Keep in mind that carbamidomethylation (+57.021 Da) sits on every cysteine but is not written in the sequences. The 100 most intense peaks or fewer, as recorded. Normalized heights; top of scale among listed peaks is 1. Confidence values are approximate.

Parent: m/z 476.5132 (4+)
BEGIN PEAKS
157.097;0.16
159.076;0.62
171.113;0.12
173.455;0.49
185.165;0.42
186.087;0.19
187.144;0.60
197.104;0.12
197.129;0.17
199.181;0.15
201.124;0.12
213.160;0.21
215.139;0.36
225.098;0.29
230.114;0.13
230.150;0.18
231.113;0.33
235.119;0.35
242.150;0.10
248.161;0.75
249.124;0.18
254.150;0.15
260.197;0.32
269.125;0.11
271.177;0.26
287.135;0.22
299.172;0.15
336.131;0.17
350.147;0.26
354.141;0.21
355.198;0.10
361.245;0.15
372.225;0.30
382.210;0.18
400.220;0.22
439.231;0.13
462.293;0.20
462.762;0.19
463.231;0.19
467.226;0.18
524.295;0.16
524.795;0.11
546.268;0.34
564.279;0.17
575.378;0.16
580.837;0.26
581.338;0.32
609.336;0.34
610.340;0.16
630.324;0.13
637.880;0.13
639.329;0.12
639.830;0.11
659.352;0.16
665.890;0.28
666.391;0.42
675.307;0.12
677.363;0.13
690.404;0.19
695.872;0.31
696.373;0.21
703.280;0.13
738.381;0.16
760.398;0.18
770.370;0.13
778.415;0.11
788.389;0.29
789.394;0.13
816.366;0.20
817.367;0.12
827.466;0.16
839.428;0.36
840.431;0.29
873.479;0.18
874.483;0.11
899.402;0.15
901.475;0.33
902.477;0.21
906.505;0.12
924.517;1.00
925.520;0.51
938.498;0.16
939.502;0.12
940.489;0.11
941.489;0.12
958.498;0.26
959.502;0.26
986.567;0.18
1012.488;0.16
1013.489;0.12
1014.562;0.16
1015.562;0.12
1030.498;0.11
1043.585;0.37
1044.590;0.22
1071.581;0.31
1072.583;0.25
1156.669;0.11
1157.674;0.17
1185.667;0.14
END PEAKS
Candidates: {"ITGAGLIESHPHDITITK": "99%"}
Mods: none
Elemental formula: C84H139N23O27
Theoretical neutral mass: 1902.0211 Da
Precursor mass error: +1.4 ppm
Matched intensity: 38%
Backbone bonds with an ion: 11 of 17
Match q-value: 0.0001
From protein: Inosine-5'-monophosphate dehydrogenase (guaB, D5RBF8)
Position in protein: 463-480
Measured neutral mass: 1902.024 Da
Fragment annotation: 248.161 is y2 | 361.245 is y3 | 462.293 is y4 | 575.378 is y5 | 690.404 is y6 | 827.466 is y7 | 924.517 is y8 | 462.762 is y8++ | 639.329 is y11++ | 695.872 is y12++ | 215.139 is b2 | 400.220 is b5 | 230.150 is y2-H2O | 906.505 is y8-H2O | 630.324 is y11-H2O++ | 197.129 is b2-H2O | 254.150 is b3-H2O | 382.210 is b5-H2O | 187.144 is a2 | 372.225 is a5 | 186.087 is int. GAG | 230.114 is int. TGA | 242.150 is int. AGL | 287.135 is int. TGAG | 299.172 is int. GAGL | 336.131 is int. ESH-H2O | 350.147 is int. PHD | 354.141 is int. ESH | 463.231 is int. PHDI | 467.226 is int. IESH | 564.279 is int. PHDIT | 677.363 is int. PHDITI | 639.830 is y11++ iso1 | 696.373 is y12++ iso1 | 925.520 is y8 iso1
Further peaks fit a co-eluting peptide: EFVIVTEGYNKK (3+), giving 609.336 is y5 | 738.381 is y6 | 839.428 is y7 | 938.498 is y8

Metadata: The sample analysed here came from Fusobacterium nucleatum subsp. nucleatum ATCC 23726. Sample conditions: strain: ATCC 23726; material: cells; genome: NZ_CP028109.1. Digestion of the proteins employed trypsin. Acquisition details: instrument Orbitrap Fusion, fragmentation HCD.